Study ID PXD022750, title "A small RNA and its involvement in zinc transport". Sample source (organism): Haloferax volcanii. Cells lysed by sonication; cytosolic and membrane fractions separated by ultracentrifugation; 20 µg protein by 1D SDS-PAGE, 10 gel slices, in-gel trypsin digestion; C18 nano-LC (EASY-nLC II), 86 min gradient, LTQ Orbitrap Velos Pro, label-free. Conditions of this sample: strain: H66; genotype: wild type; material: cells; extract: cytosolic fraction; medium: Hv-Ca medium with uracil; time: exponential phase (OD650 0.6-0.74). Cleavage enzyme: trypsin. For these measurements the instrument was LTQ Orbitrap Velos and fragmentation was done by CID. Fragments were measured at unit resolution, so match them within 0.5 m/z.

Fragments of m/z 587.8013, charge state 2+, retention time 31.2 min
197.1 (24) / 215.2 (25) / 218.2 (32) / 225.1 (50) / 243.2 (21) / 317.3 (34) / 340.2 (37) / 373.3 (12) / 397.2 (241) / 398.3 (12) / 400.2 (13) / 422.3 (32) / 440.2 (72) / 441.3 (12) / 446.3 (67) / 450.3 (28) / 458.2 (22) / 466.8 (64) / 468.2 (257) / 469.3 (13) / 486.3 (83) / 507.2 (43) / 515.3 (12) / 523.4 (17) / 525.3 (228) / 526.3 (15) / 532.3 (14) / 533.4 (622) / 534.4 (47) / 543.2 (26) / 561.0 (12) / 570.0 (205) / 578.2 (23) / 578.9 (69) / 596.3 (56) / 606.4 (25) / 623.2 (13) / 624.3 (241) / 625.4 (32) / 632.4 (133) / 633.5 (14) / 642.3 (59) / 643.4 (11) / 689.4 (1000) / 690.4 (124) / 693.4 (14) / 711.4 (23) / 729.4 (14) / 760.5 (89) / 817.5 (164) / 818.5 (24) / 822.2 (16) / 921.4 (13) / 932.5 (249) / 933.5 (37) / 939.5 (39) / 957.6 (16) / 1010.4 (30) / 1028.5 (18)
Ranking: {"ELDGAGVSEVAK": "firm"}
Chemical formula: C49H83N13O20; Calculated mass: 1173.5877 Da; Precursor mass error: +0.3 ppm; Matched intensity: 85%; Precursor neutral mass: 1173.588 Da; Order not shown by the fragments: E1-L2, A11-K12
Interpreted peaks:
mz,ion
215.2,a2
218.2,y2
225.1,b2-H2O
243.2,b2
317.3,y3
340.2,b3-H2O
397.2,b4-H2O
398.3,b4-H2O isotope
446.3,y4
466.8,y10++
468.2,b5-H2O
469.3,b5-H2O isotope
486.3,b5
525.3,b6-H2O
526.3,b6-H2O isotope
533.4,y5
534.4,y5 isotope
543.2,b6
578.9,precursor-H2O++
624.3,b7-H2O
625.4,b7-H2O isotope
632.4,y6
633.5,y6 isotope
642.3,b7
643.4,b7 isotope
689.4,y7
690.4,y7 isotope
711.4,b8-H2O
729.4,b8
760.5,y8
817.5,y9
818.5,y9 isotope
932.5,y10
933.5,y10 isotope
939.5,b10-H2O